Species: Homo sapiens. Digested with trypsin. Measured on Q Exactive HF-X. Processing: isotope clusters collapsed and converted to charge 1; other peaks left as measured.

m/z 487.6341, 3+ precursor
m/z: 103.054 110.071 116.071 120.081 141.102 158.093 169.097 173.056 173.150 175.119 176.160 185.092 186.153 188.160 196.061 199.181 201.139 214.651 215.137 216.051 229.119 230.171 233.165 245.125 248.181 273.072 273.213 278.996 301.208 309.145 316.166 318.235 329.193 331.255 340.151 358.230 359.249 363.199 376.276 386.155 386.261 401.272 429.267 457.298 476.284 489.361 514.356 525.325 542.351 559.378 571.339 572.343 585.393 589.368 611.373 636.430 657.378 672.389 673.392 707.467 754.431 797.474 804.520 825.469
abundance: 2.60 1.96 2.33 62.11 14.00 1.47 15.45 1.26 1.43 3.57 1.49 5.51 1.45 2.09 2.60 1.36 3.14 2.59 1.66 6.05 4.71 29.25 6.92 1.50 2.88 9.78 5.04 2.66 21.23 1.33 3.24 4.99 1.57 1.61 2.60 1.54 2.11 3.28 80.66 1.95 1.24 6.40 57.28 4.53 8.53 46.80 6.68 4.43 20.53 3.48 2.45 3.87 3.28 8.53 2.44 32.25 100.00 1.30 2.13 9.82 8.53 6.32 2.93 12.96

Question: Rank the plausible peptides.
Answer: [TMT6plex]-AQLDPAFIK[TMT6plex] [firm, 99%]

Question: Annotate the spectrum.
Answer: {"immonium F": 120.08, "int PA-28": 141.10, "int PA": 169.10, "int LD": 229.12, "whole tag": 230.17, "a(1)": 273.21, "b(1)": 301.21, "int PAF": 316.17, "y(1)-17": 359.25, "y(1)": 376.28, "a(2)": 401.27, "b(2)": 429.27, "y(2)": 489.36, "a(3)": 514.36, "b(3)-17": 525.33, "b(3)": 542.35, "y(3)": 636.43, "b(4)": 657.38, "y(4)": 707.47, "b(5)": 754.43, "a(6)": 797.47, "y(5)": 804.52, "b(6)": 825.47}

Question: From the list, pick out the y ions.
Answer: y1, y2, y3, y4 and y5.

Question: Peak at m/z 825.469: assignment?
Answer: The annotation at m/z 825.469 is b(6), which stands for the first 6 residues (AQLDPA), charge 1+.